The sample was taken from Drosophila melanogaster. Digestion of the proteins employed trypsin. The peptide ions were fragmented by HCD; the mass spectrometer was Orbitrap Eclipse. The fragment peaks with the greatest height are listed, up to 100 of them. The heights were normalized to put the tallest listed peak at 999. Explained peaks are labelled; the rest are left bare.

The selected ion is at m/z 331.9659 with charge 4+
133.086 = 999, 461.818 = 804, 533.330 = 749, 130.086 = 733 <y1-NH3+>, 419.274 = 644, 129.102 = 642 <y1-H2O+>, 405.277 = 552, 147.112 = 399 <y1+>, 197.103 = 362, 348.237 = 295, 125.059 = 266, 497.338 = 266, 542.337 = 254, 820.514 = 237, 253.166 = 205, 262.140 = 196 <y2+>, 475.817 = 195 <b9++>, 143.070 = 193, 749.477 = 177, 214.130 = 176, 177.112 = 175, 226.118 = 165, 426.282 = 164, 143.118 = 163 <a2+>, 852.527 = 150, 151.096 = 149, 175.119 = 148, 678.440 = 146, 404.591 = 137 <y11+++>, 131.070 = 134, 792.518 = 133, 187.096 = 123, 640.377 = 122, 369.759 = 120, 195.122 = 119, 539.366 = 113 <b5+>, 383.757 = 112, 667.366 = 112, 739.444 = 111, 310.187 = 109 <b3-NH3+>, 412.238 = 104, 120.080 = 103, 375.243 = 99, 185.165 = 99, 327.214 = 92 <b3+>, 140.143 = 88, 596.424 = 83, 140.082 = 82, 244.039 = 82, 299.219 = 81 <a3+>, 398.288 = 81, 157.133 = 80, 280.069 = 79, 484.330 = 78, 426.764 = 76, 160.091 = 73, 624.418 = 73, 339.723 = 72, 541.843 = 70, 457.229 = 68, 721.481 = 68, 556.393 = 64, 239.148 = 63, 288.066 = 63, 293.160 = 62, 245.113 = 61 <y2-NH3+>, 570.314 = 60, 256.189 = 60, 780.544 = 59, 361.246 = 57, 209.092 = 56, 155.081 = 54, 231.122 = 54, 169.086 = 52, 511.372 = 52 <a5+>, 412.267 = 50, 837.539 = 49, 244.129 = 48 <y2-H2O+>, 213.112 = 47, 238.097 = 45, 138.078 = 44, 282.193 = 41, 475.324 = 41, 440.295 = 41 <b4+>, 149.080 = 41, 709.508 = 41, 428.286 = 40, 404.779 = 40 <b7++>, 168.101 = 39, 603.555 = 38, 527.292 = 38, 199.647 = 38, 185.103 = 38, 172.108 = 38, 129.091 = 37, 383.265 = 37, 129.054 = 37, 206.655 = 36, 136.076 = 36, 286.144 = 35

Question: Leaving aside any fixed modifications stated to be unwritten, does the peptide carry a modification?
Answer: No reportable modification.

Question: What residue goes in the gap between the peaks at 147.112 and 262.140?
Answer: gap=115.028; residue=aspartate (D); residue mass=115.027

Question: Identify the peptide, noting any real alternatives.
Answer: IGRLVLRAAIDK
ID confidence: 0.99